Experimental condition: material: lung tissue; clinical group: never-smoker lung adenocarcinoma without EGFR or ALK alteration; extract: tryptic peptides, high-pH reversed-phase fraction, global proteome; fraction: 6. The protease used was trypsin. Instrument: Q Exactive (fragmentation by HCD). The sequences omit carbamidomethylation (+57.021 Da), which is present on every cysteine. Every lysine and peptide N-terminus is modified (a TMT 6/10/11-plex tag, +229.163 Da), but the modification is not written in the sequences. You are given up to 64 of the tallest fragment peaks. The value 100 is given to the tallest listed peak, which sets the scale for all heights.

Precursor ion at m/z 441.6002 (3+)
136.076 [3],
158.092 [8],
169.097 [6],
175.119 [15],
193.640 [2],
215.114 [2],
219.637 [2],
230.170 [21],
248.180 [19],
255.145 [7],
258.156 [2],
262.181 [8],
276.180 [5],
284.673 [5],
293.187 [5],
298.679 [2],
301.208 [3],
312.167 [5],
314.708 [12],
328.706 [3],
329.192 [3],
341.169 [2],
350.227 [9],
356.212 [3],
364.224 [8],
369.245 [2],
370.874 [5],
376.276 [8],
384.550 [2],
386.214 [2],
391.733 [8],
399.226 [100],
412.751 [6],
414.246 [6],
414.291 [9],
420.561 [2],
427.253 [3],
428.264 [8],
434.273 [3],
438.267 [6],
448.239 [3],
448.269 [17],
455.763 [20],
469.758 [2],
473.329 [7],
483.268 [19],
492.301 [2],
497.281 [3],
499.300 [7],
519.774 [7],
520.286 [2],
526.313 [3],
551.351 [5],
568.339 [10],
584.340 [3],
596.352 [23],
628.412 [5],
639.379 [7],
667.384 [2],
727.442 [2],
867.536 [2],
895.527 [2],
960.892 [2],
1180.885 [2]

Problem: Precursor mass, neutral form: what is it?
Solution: Mass (neutral) 1321.779 Da, computed as (m/z − 1.00728) × 3.

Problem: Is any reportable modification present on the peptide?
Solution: No.

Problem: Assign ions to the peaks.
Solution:
- 596.35: y6
- 230.17: cleaved tag
- 448.27: b7 2+
- 175.12: y1
- 568.34: b3-NH3
- 364.22: b5 2+
- 158.09: y1-NH3
- 428.26: y4
- 639.38: b4-NH3
- 499.30: y5
- 255.15: y2-NH3
- 412.75: b6 2+
- 312.17: y3-NH3
- 293.19: b3 2+
- 284.67: b3-NH3 2+
- 328.71: b4 2+
- 329.19: y3
- 526.31: b9 2+
- 867.54: a7
- 895.53: b7
- 298.68: y6 2+
- 193.64: b1 2+
- 727.44: b5
- 667.38: y7

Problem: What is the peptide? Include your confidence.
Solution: RAQAAPAVGPR
P(correct): 0.99

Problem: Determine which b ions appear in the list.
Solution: b1, b3, b4, b5, b6, b7 and b9.

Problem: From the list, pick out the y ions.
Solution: y1, y3, y4, y5, y6 and y7.

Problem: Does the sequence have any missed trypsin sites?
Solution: Number missed: 1, directly after R1.

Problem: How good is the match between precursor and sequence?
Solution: The calculated m/z comes out at 441.6000, for an error of +0.5 ppm.